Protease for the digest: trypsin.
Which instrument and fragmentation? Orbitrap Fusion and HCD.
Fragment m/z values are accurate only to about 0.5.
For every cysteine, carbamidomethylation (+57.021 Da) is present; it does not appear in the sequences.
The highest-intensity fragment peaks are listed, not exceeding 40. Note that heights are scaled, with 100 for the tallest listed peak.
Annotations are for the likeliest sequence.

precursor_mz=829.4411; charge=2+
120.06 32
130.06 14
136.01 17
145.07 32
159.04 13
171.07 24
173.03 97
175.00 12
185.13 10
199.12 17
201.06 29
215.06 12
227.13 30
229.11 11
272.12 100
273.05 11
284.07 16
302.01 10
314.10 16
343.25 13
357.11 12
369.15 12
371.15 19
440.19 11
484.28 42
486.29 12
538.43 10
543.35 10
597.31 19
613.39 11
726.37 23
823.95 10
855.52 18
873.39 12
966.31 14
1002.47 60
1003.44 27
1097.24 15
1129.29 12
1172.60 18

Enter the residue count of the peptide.
Number of residues: 15.

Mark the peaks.
y2 = 284.07, y4 = 484.28, y5 = 597.31, y6 = 726.37, y7 = 855.52, y8 = 1002.47, y10 = 1172.60, b2 = 173.03, b3 = 272.12, b4 = 371.15, b5 = 486.29, b6 = 543.35, a2 = 145.07, a4 = 343.25, imm(F) = 120.06, y8 13C = 1003.44

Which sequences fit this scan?
TAVVDGIFEEISLEK(+8) - 99%

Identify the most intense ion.
m/z 272.12 is labelled b3, which refers to the first 3 residues (TAV), charge 1+.

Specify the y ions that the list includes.
y2, y4, y5, y6, y7, y8 and y10.

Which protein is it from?
Peroxiredoxin TSA2 (TSA2, Q04120), residues 15 to 29.